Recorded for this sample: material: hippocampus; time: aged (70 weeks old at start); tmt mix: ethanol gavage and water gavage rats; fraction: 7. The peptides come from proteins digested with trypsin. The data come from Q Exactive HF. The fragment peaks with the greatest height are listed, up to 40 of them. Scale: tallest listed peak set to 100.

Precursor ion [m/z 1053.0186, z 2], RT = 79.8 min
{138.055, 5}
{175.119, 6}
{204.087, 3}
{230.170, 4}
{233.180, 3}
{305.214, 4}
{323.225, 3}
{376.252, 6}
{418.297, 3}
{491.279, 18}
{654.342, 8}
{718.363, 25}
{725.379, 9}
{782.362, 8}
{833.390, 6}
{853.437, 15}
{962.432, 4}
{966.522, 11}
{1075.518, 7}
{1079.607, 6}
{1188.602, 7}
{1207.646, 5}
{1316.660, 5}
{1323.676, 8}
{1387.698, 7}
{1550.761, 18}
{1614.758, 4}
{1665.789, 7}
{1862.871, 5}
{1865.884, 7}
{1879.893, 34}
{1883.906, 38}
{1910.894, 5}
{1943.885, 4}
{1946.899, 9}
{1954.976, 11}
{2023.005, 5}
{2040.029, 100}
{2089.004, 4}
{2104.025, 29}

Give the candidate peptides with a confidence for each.
1) [TMTpro]-ADYAQLLEDM[Oxidation]QNAFR: 0.99

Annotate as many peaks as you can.
y1 +R at 175.12; y6 at 782.36; y13 at 1614.76; b1 +[TMTpro]-A at 376.25; b2 +D at 491.28; b3 +Y at 654.34; b4 +A at 725.38; b5 +Q at 853.44; b6 +L at 966.52; b7 +L at 1079.61; b9 +ED at 1323.68; y6-CH4SO at 718.36; y7-CH4SO at 833.39; y8-CH4SO at 962.43; y9-CH4SO at 1075.52; y10-CH4SO at 1188.60; y11-CH4SO at 1316.66; y12-CH4SO at 1387.70; y13-CH4SO at 1550.76; y14-CH4SO at 1665.79; tag ion at 305.21

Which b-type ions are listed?
b1, b2, b3, b4, b5, b6, b7 and b9.

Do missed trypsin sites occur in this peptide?
No, none.

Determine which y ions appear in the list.
y1, y6 and y13.